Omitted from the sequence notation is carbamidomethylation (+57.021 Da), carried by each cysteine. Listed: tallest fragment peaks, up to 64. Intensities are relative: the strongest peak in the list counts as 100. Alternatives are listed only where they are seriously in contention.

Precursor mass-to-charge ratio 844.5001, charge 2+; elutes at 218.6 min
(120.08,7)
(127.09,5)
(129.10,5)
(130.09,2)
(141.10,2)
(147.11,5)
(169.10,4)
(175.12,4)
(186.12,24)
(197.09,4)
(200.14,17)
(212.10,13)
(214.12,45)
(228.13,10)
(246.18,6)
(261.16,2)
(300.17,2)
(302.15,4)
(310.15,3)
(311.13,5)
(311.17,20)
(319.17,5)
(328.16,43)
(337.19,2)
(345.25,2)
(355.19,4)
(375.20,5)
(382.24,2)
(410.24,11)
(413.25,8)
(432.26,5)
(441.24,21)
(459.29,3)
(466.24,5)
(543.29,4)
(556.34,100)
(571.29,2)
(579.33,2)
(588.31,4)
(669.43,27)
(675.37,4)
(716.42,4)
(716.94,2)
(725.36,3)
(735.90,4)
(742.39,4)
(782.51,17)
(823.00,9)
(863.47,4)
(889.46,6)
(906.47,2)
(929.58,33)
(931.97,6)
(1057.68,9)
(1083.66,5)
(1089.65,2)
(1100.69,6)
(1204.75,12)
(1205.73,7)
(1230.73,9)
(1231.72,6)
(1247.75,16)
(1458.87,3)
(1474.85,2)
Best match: NVNIFK(carb)FIIPNVVK, confident
Formula: C81H130N20O19
Calculated monoisotopic mass: 1686.9821 Da
Precursor error: +2.1 ppm
Bonds covered: 12 of 13
Protein: L-lactate dehydrogenase A chain (LDHA, P00338)
Location: 113-126
Order taken from the database: N1-V2
Assignments: 147.11 (y1); 246.18 (y2); 345.25 (y3); 459.29 (y4); 556.34 (y5); 669.43 (y6); 782.51 (y7); 929.58 (y8); 1100.69 (y9); 1247.75 (y10); 214.12 (b2); 328.16 (b3); 441.24 (b4); 588.31 (b5); 906.47 (b7); 129.10 (y1-H2O); 130.09 (y1-NH3); 1083.66 (y9-NH3); 1230.73 (y10-NH3); 197.09 (b2-NH3); 310.15 (b3-H2O); 311.13 (b3-NH3); 571.29 (b5-NH3); 742.39 (b6-NH3); 889.46 (b7-NH3); 186.12 (a2); 300.17 (a3); 413.25 (a4); 200.14 (int. NI-CO); 212.10 (int. PN); 228.13 (int. NI); 261.16 (int. IF); 311.17 (int. PNV); 319.17 (int. FK(carb)); 375.20 (int. NIF); 410.24 (int. PNVV); 432.26 (int. IFK(carb)); 466.24 (int. FK(carb)F); 579.33 (int. IFK(carb)F); 120.08 (Imm-F)

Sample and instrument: Sample origin: Homo sapiens. Experimental condition: strain: LoVo. Protease: trypsin. Peptide fragmentation: HCD.